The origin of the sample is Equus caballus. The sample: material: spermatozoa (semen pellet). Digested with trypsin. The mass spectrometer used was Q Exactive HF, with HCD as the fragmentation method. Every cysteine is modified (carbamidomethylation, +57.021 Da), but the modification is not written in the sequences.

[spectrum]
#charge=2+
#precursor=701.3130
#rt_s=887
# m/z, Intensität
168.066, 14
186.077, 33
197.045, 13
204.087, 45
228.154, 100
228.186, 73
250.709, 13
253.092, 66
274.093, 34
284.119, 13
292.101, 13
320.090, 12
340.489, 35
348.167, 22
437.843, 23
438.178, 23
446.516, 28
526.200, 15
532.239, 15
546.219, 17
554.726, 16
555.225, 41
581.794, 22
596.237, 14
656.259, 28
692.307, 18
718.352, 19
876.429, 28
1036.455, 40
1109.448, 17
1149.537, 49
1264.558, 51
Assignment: HDLCSAAQENTR
Probability: 0.90
Modifications: only the fixed ones; Molecular formula: C54H88N20O22S; Calculated mass: 1400.6103 Da; Backbone bonds with an ion: 5 of 11; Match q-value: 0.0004; Neutral mass: 1400.611 Da; Residues the ladder does not order: S5-A6, A7-R12
Assigned peaks: y6 718.35; y8 +SA 876.43; y9 +C 1036.46; y10 +L 1149.54; y11 +D 1264.56; b2 +HD 253.09; b4 +LC 526.20; b3-H2O 348.17; b10-NH3 1109.45; b10-H2O(2+) 554.73; b10-NH3(2+) 555.23; precursor-H2O(2+) 692.31